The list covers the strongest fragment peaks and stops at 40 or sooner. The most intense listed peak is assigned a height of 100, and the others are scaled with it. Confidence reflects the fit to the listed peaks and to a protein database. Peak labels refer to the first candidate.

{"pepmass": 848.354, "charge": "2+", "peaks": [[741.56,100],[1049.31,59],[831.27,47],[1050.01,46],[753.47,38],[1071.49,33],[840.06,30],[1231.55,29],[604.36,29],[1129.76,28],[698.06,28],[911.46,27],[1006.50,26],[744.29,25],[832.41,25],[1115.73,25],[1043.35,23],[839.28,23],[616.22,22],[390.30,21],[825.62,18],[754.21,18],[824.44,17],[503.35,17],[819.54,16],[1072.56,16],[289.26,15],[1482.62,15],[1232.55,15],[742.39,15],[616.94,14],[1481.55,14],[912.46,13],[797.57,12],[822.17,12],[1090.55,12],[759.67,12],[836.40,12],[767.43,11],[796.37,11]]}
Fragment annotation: 289.26 = y3 +GGR | 503.35 = y5 +DV | 604.36 = y6 +T | 767.43 = y7 +Y | 824.44 = y8 +G | 911.46 = y9 +S | 1071.49 = y10 +C[Carbamidomethyl] | 1231.55 = y11 +C[Carbamidomethyl] | 616.22 = y11 2+ | 698.06 = y12 2+ +Y | 1481.55 = y13 +S | 741.56 = y13 2+ | 839.28 = p-H2O 2+ | 912.46 = y9 iso1 | 1072.56 = y10 iso1 | 1232.55 = y11 iso1 | 1482.62 = y13 iso1
Likeliest peptide: TISYC[Carbamidomethyl]C[Carbamidomethyl]SGYTDVGGR [90%]
Mods: carbamidomethylation on C5 and carbamidomethylation on C6
Calculated mass: 1694.7029 Da
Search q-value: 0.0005
Observed mass: 1694.693 Da

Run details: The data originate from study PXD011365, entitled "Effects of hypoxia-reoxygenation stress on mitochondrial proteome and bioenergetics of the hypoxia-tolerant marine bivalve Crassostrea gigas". The sample was taken from Magallana gigas. Conditions of this sample: material: gill mitochondria; extract: phosphoprotein-enriched mitochondrial proteins. The enzyme used for digestion was trypsin. Expect fragment mass errors of up to 0.5 m/z.